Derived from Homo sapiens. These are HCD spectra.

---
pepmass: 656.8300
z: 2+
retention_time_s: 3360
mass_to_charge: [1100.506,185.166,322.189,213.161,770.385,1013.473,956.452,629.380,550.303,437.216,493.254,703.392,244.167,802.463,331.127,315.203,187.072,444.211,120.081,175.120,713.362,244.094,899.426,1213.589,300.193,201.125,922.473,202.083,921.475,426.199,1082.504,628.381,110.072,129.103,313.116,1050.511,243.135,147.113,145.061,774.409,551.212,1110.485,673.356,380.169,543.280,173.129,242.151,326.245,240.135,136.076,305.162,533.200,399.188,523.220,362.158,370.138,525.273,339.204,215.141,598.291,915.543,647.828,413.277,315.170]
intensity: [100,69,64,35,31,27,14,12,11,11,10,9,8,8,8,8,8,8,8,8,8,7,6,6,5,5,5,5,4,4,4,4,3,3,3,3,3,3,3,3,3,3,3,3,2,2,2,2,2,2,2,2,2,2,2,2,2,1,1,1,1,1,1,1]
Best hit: VISGGEGYIDFR
Chance of being right: 45%
Close rivals: VLSGGEGYIDFR [45%]
I/L variants: identical fragment masses.
Precursor neutral mass: 1311.645 Da
Fragment assignments (first sequence): 120.081 is immonium F, 136.076 is immonium Y, 145.061 is SG internal, 173.129 is IS-CO internal, 175.120 is y1, 185.166 is a2, 187.072 is GE internal, 201.125 is IS internal, 202.083 is SGG internal, 213.161 is b2, 244.094 is GGE internal, 300.193 is b3, 305.162 is y2-NH3, 315.170 is ISGG internal, 322.189 is y2, 331.127 is SGGE internal, 339.204 is b4-H2O, 437.216 is y3, 525.273 is b6-H2O, 543.280 is b6, 550.303 is y4, 598.291 is y11-H2O(2+), 647.828 is parent-H2O(2+), 713.362 is y5, 770.385 is y6, 899.426 is y7, 956.452 is y8, 1013.473 is y9, 1082.504 is y10-H2O, 1100.506 is y10, 1213.589 is y11